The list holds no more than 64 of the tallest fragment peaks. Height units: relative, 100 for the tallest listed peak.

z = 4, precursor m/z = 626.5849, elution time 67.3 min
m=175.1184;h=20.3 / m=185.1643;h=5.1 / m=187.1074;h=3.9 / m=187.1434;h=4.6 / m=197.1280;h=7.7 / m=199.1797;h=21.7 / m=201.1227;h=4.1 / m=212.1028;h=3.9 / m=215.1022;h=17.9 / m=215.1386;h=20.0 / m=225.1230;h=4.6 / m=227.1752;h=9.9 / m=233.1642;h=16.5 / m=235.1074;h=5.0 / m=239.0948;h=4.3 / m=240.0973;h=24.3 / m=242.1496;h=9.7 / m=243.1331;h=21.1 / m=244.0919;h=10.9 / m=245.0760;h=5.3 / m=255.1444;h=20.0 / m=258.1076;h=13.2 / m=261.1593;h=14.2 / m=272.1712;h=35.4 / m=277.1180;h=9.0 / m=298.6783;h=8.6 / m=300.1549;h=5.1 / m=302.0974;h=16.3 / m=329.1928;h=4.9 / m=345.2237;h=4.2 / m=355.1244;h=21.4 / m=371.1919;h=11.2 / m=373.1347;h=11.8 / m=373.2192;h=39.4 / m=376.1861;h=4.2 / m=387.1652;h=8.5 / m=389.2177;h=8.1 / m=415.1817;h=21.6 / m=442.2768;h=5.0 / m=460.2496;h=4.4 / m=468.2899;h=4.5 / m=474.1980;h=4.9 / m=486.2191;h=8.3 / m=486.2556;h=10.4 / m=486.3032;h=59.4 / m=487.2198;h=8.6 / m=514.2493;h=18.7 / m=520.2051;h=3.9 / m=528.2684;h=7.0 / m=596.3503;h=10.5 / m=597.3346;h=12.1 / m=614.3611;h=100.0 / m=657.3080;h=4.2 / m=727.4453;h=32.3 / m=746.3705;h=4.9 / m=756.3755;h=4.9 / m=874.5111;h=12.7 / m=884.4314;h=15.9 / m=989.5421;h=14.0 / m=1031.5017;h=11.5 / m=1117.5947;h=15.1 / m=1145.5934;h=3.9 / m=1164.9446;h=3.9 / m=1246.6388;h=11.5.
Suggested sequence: VDEGILEQFLIEQDFIQLTPR (confident)
Modified residues: none | Formula: C114H179N27O36 | Error: +3.9 ppm | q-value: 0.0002 | Source protein: S-adenosylmethionine synthase (metK, B5Y952) | Protein positions: 330-350 | Organism: Coprothermobacter proteolyticus
Marked peaks: y(1) = 175.1184, a(2) = 187.1074, internal LT-CO = 187.1434, internal LT-H2O = 197.1280, internal IL-CO = 199.1797, b(2) = 215.1022, internal LT = 215.1386, internal LE-H2O = 225.1230, internal IL = 227.1752, internal FL-CO = 233.1642, internal EQ-H2O = 240.0973, internal IQ = 242.1496, internal LE = 243.1331, internal QD = 244.0919, internal DE = 245.0760, y(2)-NH3 = 255.1444, internal EQ = 258.1076, internal FL = 261.1593, y(2) = 272.1712, y(5)-H2O++ = 298.6783, internal EGI = 300.1549, internal DEG = 302.0974, internal EQD-H2O = 355.1244, internal LEQ = 371.1919, internal EQD = 373.1347, y(3) = 373.2192, internal DFI = 376.1861, internal QFL = 389.2177, internal DEGI = 415.1817, y(4)-H2O = 468.2899, internal IEQD = 486.2191, a(5) = 486.2556, y(4) = 486.3032, b(5) = 514.2493, internal EQDF = 520.2051, y(5)-H2O = 596.3503, y(5)-NH3 = 597.3346, y(5) = 614.3611, y(6) = 727.4453, b(7) = 756.3755, y(7) = 874.5111, b(8) = 884.4314, y(8) = 989.5421, b(9) = 1031.5017, y(9) = 1117.5947, y(10) = 1246.6388

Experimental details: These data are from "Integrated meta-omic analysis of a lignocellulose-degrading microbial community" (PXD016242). Sample details: organism: SEM1b microbial consortium (Ruminiclostridium thermocellum, Coprothermobacter proteolyticus, Methanothermobacter thermautotrophicus and others); material: cells from culture; medium: spruce cellulose medium; time: 18 h. Protease: trypsin. The measurements used Q Exactive as the mass spectrometer and HCD for fragmentation.